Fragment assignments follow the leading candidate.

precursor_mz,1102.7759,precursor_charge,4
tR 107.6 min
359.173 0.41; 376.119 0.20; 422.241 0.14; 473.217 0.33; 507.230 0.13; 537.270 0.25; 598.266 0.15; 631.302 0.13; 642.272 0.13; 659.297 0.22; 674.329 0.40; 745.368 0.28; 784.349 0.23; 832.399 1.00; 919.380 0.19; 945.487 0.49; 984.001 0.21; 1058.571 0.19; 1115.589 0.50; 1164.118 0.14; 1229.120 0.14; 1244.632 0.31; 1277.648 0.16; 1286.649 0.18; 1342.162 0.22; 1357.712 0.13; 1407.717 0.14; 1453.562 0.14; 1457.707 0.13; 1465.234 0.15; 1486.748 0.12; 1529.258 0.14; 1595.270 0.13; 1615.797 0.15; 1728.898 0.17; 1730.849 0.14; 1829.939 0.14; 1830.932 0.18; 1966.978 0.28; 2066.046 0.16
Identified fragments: 359.173 [int. PFN]; 376.119 [int. MED]; 422.241 [y3]; 473.217 [int. PFNN]; 507.230 [int. DMFI]; 537.270 [y4]; 598.266 [b6-NH3]; 659.297 [int. PFNNW]; 674.329 [y5]; 745.368 [y6]; 784.349 [b7-NH3]; 832.399 [y7]; 945.487 [y8]; 984.001 [y17^2]; 1058.571 [y9]; 1115.589 [y10]; 1229.120 [y21^2]; 1244.632 [y11]; 1277.648 [y22-H2O^2]; 1286.649 [y22^2]; 1342.162 [y23-NH3^2]; 1357.712 [y12]; 1486.748 [y13]; 1529.258 [y26^2]; 1615.797 [y14]; 1728.898 [y15]; 1829.939 [y16]; 1830.932 [y16 13C]; 1966.978 [y17]; 2066.046 [y18]
What it could be: {"AAPFNNWMESAMEDLQDMFIVHTIEEIEGLISAHDQFK at M+1": 0.75, "AAPFNNWMESAMEDLQ[Deamidated]DMFIVHTIEEIEGLISAHDQFK": 0.10, "something unlisted": 0.15}
Either deamidation, or the instrument picked a heavier isotope.
Source protein: Alpha-actinin-4 (ACTN4, O43707)
Protein positions: 537-574
Taxon: Homo sapiens

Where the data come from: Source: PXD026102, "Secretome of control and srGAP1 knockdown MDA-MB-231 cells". organism=Homo sapiens. The protease here was trypsin. The peptides were measured on Q Exactive HF.